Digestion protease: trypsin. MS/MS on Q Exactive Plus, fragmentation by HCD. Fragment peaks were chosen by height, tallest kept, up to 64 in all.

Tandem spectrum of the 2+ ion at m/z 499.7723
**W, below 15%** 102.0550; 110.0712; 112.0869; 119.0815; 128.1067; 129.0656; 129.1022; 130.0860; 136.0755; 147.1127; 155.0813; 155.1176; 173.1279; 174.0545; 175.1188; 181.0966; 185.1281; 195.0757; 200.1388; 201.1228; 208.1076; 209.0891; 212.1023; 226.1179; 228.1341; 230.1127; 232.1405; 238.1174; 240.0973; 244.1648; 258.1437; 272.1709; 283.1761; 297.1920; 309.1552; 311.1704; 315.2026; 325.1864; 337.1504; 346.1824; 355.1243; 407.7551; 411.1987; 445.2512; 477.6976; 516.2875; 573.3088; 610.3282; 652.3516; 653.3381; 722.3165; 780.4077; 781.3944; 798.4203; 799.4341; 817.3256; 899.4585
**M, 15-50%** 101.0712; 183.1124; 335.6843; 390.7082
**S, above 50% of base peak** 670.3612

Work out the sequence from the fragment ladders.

The precursor ion (m/z 499.7723, charge 2+) has a neutral mass of 997.530 Da.

The y ions, taken from the C-terminus, build up from water plus a proton (19.018):
y1 175.1188: +156.1010 = R
y2 232.1405: +57.0217 = G
y3 346.1824: +114.0419 = N
y4 445.2512: +99.0688 = V
y5 516.2875: +71.0363 = A
y6 573.3088: +57.0213 = G
y7 670.3612: +97.0524 = P
y8 798.4203: +128.0591 = Q
y9 899.4585: +101.0382 = T
Delta mass, final y ion to intact peptide (MH+): 99.08 = V

The match is the peptide VTQPGAVNGR. Its calculated mass is 997.530 Da.

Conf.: firm, 99%
Fragment annotation: 101.07: Imm-Q | 112.09: Imm-R-NH3 | 129.07: GA internal | 155.08: PG internal | 173.13: a2 | 175.12: y1 | 183.11: b2-H2O | 201.12: b2 | 212.10: TQ-H2O internal | 226.12: QP internal | 228.13: GAV internal | 230.11: TQ internal | 232.14: y2 | 311.17: b3-H2O | 325.19: PGAV internal | 335.68: y7²⁺ | 346.18: y3 | 445.25: y4 | 516.29: y5 | 573.31: y6 | 653.34: y7-NH3 | 670.36: y7 | 781.39: y8-NH3 | 798.42: y8 | 899.46: y9